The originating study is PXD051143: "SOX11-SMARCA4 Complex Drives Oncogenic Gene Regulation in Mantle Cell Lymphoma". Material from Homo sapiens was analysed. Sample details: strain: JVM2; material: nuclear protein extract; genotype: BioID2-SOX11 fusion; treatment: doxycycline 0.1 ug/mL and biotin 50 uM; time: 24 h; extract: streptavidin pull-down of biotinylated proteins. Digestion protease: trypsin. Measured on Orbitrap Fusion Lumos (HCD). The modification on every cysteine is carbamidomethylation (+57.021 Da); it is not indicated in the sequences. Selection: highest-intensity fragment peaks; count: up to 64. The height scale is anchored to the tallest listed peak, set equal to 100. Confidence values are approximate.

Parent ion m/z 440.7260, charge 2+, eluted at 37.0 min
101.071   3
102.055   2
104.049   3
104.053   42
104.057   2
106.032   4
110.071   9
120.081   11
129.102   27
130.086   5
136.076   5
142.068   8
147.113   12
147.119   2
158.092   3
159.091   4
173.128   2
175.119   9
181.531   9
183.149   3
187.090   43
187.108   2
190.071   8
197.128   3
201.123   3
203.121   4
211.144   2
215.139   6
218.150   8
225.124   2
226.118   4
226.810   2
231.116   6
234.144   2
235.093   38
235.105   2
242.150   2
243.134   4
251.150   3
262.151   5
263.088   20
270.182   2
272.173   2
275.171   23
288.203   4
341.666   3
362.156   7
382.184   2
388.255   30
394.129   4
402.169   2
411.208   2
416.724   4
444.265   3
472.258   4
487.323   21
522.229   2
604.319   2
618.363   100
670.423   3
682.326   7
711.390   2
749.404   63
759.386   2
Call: MMMVLGAK (99%)
Mods: none
Monoisotopic mass: 879.4380 Da
Intensity explained: 66%
Source protein: Chromodomain-helicase-DNA-binding protein 4 (CHD4, Q14839)
Organism: Homo sapiens
Ions assigned: 147.113 = y1, 218.150 = y2, 275.171 = y3, 388.255 = y4, 487.323 = y5, 618.363 = y6, 749.404 = y7, 263.088 = b2, 394.129 = b3, 129.102 = y1-H2O, 130.086 = y1-NH3, 201.123 = y2-NH3, 235.093 = a2, 203.121 = int. MV-CO, 231.116 = int. MV, 242.150 = int. LGA, 270.182 = int. VLG, 362.156 = int. MMV, 104.053 = immonium M